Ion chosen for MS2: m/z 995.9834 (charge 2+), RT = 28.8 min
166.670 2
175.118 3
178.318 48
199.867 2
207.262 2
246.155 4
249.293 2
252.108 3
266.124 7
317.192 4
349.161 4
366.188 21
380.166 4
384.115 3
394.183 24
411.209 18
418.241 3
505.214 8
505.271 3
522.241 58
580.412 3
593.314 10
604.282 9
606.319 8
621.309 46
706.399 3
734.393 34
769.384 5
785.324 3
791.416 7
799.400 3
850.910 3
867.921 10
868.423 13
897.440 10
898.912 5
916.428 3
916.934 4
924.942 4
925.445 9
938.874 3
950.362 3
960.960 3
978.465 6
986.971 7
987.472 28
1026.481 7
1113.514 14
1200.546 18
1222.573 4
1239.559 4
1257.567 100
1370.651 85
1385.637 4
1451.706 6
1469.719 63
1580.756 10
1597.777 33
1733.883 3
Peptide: AANHQVIGSSEQYTSTAAR
Certainty: 99%
Could also be: none
Intensity explained: 85%; Bonds covered: 17 of 18; Residues the ladder does not order: none
Annotation:
m/z 1257.567: y12
m/z 1370.651: y13
m/z 1469.719: y14
m/z 522.241: b5
m/z 621.309: b6
m/z 734.393: b7
m/z 1597.777: y15
m/z 987.472: precursor-NH3 2+
m/z 394.183: b4
m/z 366.188: a4
m/z 1200.546: y11
m/z 1113.514: y10
m/z 868.423: y16 2+ iso1
m/z 897.440: y8
m/z 593.314: a6
m/z 867.921: y16 2+
m/z 1580.756: y15-NH3
m/z 604.282: b6-NH3
m/z 606.319: y6
m/z 505.214: b5-NH3
m/z 791.416: b8
m/z 266.124: internal HQ
m/z 986.971: precursor-H2O 2+
m/z 1026.481: y9
m/z 1451.706: y14-H2O
m/z 769.384: y7
m/z 1385.637: b13
m/z 317.192: y3
m/z 916.934: y17-NH3 2+ iso1
m/z 1222.573: b12
m/z 1239.559: y12-H2O
m/z 380.166: internal NHQ
m/z 924.942: y17 2+
m/z 246.155: y2
m/z 252.108: internal NH
m/z 916.428: y17-NH3 2+
m/z 505.271: y5
m/z 706.399: a7
m/z 175.118: y1
m/z 799.400: y15 2+
m/z 418.241: y4

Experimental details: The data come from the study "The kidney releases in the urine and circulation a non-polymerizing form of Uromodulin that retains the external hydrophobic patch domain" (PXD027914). Sample conditions: organism: Homo sapiens; method: Orbitrap Fusion Lumos, trypsin digest, EThcD. The protein sample was treated with trypsin for digestion. For these spectra the fragmentation method was HCD.